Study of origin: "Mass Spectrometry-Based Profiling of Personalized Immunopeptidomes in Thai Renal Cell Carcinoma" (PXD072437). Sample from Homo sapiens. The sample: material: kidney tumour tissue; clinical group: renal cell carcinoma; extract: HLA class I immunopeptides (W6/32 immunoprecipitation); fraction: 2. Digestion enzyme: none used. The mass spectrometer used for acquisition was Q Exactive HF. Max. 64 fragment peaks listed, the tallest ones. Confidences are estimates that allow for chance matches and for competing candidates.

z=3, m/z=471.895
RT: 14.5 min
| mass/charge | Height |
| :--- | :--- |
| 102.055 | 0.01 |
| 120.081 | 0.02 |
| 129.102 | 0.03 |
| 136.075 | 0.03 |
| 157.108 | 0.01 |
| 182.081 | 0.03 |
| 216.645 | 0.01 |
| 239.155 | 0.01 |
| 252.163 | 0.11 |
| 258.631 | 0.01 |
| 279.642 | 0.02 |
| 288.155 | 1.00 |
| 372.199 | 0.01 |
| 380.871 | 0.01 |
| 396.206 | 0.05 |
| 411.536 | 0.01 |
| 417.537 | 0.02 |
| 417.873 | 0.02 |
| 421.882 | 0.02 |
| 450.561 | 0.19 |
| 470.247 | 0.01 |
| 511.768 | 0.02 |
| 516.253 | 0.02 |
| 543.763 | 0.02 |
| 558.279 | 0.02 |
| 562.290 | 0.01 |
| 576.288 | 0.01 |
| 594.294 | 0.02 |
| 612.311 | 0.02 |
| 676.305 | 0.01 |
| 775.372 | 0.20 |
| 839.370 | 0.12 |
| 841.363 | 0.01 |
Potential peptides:
- RRFDPARGM[Oxidation]EY	fairly confident, 90%
Chemical formula: C60H92N20O18S; Monoisotopic mass: 1412.6619 Da; Cleavages seen: 4 of 10; Neutral mass: 1412.663 Da
Peak identities: {"102.055": "immonium E", "120.081": "immonium F", "136.075": "immonium Y", "157.108": "b2²⁺", "182.081": "y1", "279.642": "b4-NH3²⁺", "288.155": "b4²⁺", "372.199": "b6²⁺", "450.561": "prec-CH4SO³⁺", "470.247": "b8-NH3²⁺", "516.253": "int(RFDP)", "543.763": "b9-NH3²⁺", "558.279": "b4-NH3", "775.372": "y7-CH4SO", "839.370": "y7"}